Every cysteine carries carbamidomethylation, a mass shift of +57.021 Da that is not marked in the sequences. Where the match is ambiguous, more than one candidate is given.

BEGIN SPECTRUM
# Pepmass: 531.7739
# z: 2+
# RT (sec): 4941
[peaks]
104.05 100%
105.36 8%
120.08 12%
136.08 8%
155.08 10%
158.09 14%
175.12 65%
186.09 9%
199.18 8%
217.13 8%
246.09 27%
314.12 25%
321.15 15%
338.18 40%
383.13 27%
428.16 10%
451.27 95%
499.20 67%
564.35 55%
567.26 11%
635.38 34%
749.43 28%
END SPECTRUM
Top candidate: [-17.0265]-QAMNAILYR (confidence 99%)
Mods: cyclisation to pyroglutamate on the N-terminus | Formula: C47H75N13O13S | Precursor error: +0.4 ppm | Cleavages seen: 6 of 8 | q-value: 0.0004
Fragment assignments: immonium M 104.05 | immonium Y 136.08 | a2 155.08 | y1-NH3 158.09 | y1 175.12 | internal NA 186.09 | internal MN 246.09 | b3 314.12 | y2-NH3 321.15 | y2 338.18 | b4 428.16 | y3 451.27 | b5 499.20 | y4 564.35 | y5 635.38 | y6 749.43

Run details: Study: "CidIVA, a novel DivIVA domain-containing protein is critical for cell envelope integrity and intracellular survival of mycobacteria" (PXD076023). Recorded for this sample: organism: Mycobacterium smegmatis; material: cell lysate immunoprecipitate; treatment: anti-FLAG pull-down; time: 12 h growth. Digest: trypsin. Spectra were acquired by HCD fragmentation; the instrument was orbitrap.